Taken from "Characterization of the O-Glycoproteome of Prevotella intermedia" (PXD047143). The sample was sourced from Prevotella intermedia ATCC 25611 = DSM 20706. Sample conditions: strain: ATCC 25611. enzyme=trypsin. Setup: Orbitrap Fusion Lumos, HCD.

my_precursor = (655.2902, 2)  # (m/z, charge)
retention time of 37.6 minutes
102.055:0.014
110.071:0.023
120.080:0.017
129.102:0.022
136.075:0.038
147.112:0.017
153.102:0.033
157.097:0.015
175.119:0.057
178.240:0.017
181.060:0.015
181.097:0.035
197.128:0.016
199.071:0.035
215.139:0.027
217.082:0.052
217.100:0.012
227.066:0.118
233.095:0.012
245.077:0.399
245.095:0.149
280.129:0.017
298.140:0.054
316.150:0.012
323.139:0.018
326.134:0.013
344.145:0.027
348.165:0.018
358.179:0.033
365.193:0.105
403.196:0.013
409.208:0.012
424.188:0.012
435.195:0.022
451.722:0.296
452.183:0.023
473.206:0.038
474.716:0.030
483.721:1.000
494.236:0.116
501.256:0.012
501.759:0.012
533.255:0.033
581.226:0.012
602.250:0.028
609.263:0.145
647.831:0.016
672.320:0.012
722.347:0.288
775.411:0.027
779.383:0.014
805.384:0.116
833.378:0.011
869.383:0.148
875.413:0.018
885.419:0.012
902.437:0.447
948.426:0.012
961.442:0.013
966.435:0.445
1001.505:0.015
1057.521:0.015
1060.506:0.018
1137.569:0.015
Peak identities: y1 +R 175.12 | y2 +W(+3.99) 365.19 | y3 +E 494.24 | y4 +D 609.26 | y5 +L 722.35 | y6 +M(+15.99) 869.38 | y6(2+) 435.20 | y7 +P 966.44 | y7(2+) 483.72 | y8(2+) +V 533.26 | b2 +ED 245.08 | b3 +V 344.15 | y2-NH3 348.17 | y6-CH4SO 805.38 | y6-CH4SO(2+) 403.20 | y7-CH4SO 902.44 | y7-H2O 948.43 | y7-CH4SO(2+) 451.72 | y7-H2O(2+) 474.72 | y8-CH4SO 1001.51 | y8-CH4SO(2+) 501.26 | b2-H2O 227.07 | b3-H2O 326.13 | a1 102.06 | a2 217.08 | a3 316.15 | internal VP 197.13 | internal PM(+15.99)-CO 217.10 | internal PM(+15.99) 245.10 | internal PM(+15.99)L 358.18 | internal PM(+15.99)LD 473.21 | internal PM(+15.99)LDE 602.25 | y8-CH4SO(2+) M+1 501.76
Possible sequences:
#1 EDVPM(+15.99)LDEW(+3.99)R (90%)
Calculated mass: 1308.5656 Da | Matched intensity: 87% | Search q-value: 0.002 | Protein match: Orotate phosphoribosyltransferase (pyrE, A0A0H5B1T6) | Protein positions: 193-202 | Taxon: Prevotella intermedia